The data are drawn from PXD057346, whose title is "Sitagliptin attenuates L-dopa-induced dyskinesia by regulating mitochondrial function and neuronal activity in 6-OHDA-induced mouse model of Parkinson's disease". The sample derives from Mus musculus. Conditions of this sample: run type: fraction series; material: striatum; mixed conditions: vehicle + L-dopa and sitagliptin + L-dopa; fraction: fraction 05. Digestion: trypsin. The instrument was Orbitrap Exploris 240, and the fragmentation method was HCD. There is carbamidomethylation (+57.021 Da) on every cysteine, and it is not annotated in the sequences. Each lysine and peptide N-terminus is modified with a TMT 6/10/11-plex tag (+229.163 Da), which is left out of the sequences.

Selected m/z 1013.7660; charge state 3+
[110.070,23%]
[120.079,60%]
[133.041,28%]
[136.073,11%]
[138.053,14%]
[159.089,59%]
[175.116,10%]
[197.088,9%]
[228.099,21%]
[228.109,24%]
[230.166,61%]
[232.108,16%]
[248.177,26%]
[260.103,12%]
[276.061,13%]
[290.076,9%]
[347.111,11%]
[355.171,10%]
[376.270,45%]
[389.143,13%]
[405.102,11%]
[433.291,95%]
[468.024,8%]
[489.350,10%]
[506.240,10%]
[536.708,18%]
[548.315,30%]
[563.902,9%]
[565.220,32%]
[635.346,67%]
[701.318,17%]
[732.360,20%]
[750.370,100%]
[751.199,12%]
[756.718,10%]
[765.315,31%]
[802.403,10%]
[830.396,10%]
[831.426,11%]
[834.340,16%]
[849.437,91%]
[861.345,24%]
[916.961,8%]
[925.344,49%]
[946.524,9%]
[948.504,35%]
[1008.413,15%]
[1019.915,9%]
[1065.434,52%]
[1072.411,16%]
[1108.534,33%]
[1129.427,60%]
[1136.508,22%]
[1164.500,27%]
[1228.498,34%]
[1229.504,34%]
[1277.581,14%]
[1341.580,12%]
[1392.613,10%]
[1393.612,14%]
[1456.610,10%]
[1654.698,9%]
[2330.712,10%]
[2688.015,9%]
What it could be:
1. M[+15.9949]ESGDCFGVLDCEWCVVDSDGK: secure
Chemical formula: C121[13C]8H197N29[15N]2O45S4
Calculated monoisotopic mass: 3038.3172 Da
Precursor mass error: -13.5 ppm
Source protein: VWFA and cache domain-containing protein 1 (Cachd1, Q6PDJ1)
Organism: Mus musculus
Precursor neutral mass: 3038.276 Da
Fragment annotation:
- 120.079: Imm-F
- 133.041: Imm-C(cam)
- 159.089: Imm-W
- 230.166: tag ion
- 232.108: internal-CV-CO
- 260.103: internal-CV
- 276.061: internal-DC
- 290.076: internal-CE
- 347.111: internal-WC
- 376.270: y(1)+
- 389.143: internal-LDC
- 405.102: internal-DCE
- 433.291: y(2)+
- 506.240: b(2)+
- 548.315: y(3)+
- 635.346: y(4)+
- 701.318: b(5)-CH4SO+
- 732.360: y(5)-H2O+
- 750.370: y(5)+
- 765.315: b(5)+
- 831.426: y(6)-H2O+
- 849.437: y(6)+
- 861.345: b(6)-CH4SO+
- 925.344: b(6)+
- 948.504: y(7)+
- 1008.413: b(7)-CH4SO+
- 1065.434: b(8)-CH4SO+
- 1072.411: b(7)+
- 1108.534: y(8)+
- 1129.427: b(8)+
- 1164.500: b(9)-CH4SO+
- 1228.498: b(9)+
- 1229.504: b(9)+ isotope
- 1277.581: y(9)-NH3+
- 1341.580: b(10)+
- 1392.613: b(11)-CH4SO+
- 1393.612: b(11)-CH4SO+ isotope
- 1456.610: b(11)+